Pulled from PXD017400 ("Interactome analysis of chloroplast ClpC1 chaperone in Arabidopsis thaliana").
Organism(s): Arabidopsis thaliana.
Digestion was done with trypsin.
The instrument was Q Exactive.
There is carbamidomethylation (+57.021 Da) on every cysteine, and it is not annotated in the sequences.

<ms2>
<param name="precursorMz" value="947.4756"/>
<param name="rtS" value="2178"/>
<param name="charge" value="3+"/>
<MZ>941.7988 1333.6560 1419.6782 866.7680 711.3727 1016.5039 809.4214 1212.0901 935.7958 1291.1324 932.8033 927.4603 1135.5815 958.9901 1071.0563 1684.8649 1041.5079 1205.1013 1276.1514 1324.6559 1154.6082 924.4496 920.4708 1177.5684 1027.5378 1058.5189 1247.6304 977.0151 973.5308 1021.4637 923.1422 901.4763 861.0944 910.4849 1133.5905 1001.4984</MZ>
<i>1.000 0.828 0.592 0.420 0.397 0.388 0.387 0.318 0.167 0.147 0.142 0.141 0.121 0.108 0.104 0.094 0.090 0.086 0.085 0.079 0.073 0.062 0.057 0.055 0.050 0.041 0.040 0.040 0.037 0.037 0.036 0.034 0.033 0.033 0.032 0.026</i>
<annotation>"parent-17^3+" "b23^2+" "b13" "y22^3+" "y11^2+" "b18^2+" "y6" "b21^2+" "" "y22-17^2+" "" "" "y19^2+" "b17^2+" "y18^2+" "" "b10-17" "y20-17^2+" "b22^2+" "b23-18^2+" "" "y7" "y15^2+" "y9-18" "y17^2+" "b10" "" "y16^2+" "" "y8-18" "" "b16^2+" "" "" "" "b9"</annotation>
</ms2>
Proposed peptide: LEGDRESTLGFVDLLRDDYVEKDR
Chance of being right: 99%
Runners-up: n/a
PTMs: none
Monoisotopic mass: 2839.3988 Da
Protein match: Ribulose bisphosphate carboxylase large chain (rbcL, O03042)
Position in protein: 335-358
Protein's organism: Arabidopsis thaliana
Order not fixed by the main ion series: L1-E2, G3-R5, F11-D13, L14-R16, Y19-E21